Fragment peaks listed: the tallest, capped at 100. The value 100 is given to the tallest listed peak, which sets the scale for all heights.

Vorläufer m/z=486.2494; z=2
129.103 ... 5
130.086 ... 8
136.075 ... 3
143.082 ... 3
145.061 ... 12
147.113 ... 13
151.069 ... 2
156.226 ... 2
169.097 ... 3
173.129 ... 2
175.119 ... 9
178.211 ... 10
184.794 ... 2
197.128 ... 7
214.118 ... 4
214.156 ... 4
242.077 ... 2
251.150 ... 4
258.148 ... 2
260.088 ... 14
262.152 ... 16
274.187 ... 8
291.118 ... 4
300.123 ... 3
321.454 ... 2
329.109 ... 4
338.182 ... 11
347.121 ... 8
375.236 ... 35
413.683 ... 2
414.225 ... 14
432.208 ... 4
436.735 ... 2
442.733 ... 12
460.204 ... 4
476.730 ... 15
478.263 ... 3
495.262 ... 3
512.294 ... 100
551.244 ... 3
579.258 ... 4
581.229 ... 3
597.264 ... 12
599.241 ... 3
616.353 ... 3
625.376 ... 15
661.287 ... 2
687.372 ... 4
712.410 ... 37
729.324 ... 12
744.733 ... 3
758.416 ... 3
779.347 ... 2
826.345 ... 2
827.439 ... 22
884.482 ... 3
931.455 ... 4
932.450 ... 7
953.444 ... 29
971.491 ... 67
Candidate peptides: {"SGDSLHISR": "99%"}
Matched intensity: 67% | Bond coverage: 8 of 8 | Species: Trichoplusia ni | Measured neutral mass: 970.484 Da | Residues the ladder does not order: none
Peak labels: 145.061 [b2]; 175.119 [y1]; 242.077 [b3-H2O]; 251.150 [internal LH]; 260.088 [b3]; 262.152 [y2]; 329.109 [b4-H2O]; 338.182 [internal SLH]; 347.121 [b4]; 375.236 [y3]; 414.225 [y7++]; 432.208 [a5]; 442.733 [y8++]; 460.204 [b5]; 512.294 [y4]; 579.258 [b6-H2O]; 597.264 [b6]; 625.376 [y5]; 712.410 [y6]; 827.439 [y7]; 971.491 [prec]

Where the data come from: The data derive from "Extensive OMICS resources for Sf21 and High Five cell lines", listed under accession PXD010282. The study's record names Spodoptera frugiperda and Trichoplusia ni. Conditions of this sample: strain: High Five; material: cells; extract: tryptic peptides, high pH reversed-phase prefractionated; method: MaxQuant Andromeda peak list, HCD FTMS. The digesting enzyme was trypsin. Fragment peaks have been charge-reduced to 1+ wherever their charge could be determined.